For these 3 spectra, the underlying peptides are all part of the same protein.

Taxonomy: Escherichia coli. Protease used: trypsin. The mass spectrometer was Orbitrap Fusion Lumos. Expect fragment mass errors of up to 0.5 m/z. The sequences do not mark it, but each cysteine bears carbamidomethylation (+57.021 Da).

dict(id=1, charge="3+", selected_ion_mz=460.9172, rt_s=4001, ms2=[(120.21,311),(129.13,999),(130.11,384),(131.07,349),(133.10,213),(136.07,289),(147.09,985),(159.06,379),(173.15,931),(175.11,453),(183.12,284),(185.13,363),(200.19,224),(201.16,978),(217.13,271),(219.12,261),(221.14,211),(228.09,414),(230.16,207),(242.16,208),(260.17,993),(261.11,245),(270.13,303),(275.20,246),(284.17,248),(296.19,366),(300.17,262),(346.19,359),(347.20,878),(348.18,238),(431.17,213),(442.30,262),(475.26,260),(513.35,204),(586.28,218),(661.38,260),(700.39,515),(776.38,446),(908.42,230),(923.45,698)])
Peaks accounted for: 147.09: y1 +K, 275.20: y2 +K, 346.19: y3 +A, 475.26: y4 +E, 661.38: y6 +SV, 221.14: y6(3+), 776.38: y7 +D, 923.45: y8 +F, 159.06: b2 +AS, 129.13: y1-18, 228.09: b3-18, 120.21: imm F
Assignment: ASSLVFDSVEAKK, 99%

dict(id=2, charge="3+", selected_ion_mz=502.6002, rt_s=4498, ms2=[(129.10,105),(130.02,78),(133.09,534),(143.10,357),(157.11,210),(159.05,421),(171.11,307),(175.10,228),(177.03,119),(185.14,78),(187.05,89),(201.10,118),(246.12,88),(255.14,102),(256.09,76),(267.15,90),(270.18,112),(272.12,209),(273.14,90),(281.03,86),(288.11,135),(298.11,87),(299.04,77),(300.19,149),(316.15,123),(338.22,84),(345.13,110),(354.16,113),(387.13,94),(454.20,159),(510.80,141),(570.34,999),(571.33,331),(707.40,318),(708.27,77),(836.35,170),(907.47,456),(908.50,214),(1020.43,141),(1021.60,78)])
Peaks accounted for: 175.10: y1 +R, 246.12: y2 +A, 345.13: y3 +V, 570.34: y5 +PQ, 707.40: y6 +H, 354.16: y6(2+), 836.35: y7 +E, 907.47: y8 +A, 454.20: y8(2+), 1020.43: y9 +L, 510.80: y9(2+), 171.11: b2 +VA, 300.19: b3 +E, 157.11: y1-18, 143.10: a2, 272.12: a3, 159.05: imm W, 571.33: y5+i, 708.27: y6+i, 908.50: y8+i, 1021.60: y9+i
Assignment: VAEWLAEHPQVAR, 99%

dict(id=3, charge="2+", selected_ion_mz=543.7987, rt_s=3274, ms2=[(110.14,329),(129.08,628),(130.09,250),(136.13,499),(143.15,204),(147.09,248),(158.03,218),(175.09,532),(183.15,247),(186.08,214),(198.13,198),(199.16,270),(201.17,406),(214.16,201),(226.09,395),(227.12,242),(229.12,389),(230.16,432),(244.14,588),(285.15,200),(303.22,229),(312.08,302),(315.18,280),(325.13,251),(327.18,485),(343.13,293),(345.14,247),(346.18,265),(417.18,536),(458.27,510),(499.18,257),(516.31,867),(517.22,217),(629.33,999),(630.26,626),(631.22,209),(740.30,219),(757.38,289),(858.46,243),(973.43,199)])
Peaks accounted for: 175.09: y1 +R, 303.22: y3 +AG, 417.18: y4 +N, 516.31: y5 +V, 629.33: y6 +L, 315.18: y6(2+), 757.38: y7 +Q, 858.46: y8 +T, 973.43: y9 +D, 229.12: b2 +LD, 458.27: b4 +TQ, 158.03: y1-17, 214.16: y2-18, 285.15: y3-18, 499.18: y5-17, 740.30: y7-17, 312.08: b3-18, 201.17: a2, 517.22: y5+i
Assignment: LDTQLVNAGR, 99%

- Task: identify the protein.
  Cystathionine beta-lyase MetC (metC, P06721).

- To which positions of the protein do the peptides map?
  LDTQLVNAGR (6-15), ASSLVFDSVEAKK (31-43), VAEWLAEHPQVAR (273-285).

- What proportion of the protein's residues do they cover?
  9% (36 of 395 residues).